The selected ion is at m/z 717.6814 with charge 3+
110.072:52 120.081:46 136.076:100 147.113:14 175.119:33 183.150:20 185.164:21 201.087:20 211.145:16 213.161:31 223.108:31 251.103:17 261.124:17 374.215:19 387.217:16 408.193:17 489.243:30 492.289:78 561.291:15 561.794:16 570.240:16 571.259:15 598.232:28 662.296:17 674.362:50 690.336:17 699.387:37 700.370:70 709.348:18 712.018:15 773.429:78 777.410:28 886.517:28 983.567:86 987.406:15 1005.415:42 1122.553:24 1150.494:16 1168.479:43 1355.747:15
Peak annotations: 175.119 y1 | 374.215 y3 | 489.243 y4 | 674.362 y5 | 773.429 y6 | 387.217 y6^2+ | 886.517 y7 | 983.567 y8 | 492.289 y8^2+ | 777.410 y12^2+ | 201.087 b2 | 598.232 b5 | 1005.415 b8 | 1168.479 b9 | 987.406 b8-18 | 570.240 a5 | 183.150 int(PI-28) | 185.164 int(IV-28) | 211.145 int(PI) | 213.161 int(IV) | 261.124 int(PY) | 408.193 int(PYF) | 571.259 int(PYFY) | 110.072 Imm-H | 120.081 Imm-F | 136.076 Imm-Y
Candidate sequences:
- EAMEHPYFYPIVK[+57.0215]DQAR | very likely
Modified residues: carbamidomethylation on K13 | Chemical formula: C98H143N25O28S | Error: -1.5 ppm | Matched intensity: 75% | Order not shown by the fragments: E1-A2, M3-H5, P6-F8, Q15-A16

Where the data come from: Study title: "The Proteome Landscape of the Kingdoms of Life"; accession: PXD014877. Sample details: organism: Gallus gallus; fraction: high-pH fraction 7. Enzymatic digestion was performed using trypsin. How were the spectra acquired? On Q Exactive, using HCD.